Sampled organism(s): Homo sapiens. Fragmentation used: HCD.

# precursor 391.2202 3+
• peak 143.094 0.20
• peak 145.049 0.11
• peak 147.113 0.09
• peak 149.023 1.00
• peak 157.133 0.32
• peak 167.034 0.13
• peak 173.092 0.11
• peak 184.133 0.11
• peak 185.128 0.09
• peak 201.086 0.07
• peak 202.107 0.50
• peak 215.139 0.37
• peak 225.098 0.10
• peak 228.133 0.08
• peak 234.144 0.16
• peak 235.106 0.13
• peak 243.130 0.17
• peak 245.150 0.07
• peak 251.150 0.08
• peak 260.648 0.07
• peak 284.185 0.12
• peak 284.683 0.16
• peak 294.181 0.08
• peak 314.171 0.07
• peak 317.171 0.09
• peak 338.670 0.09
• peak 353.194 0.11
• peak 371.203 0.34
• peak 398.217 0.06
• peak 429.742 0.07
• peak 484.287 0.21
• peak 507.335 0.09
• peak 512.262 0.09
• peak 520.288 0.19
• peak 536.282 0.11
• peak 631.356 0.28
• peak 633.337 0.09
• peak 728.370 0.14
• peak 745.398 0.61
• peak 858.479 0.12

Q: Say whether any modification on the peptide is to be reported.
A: No, none to report.

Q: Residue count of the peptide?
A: The peptide has 10 residues.

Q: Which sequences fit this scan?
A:
  LEALNFLHSK [99%]

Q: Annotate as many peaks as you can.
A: {"y6+": 745.398, "a2+": 215.139, "y3+": 371.203, "y5+": 631.356, "y4+": 484.287, "b2+": 243.130, "y2+": 234.144, "y6-NH3+": 728.370, "y7+": 858.479, "y3-H2O+": 353.194, "y1+": 147.113, "int(NFLH)": 512.262, "b3+": 314.171, "y7++": 429.742, "int(FLH)": 398.217}

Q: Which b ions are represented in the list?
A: b2 and b3.

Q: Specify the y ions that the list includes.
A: y1, y2, y3, y4, y5, y6 and y7.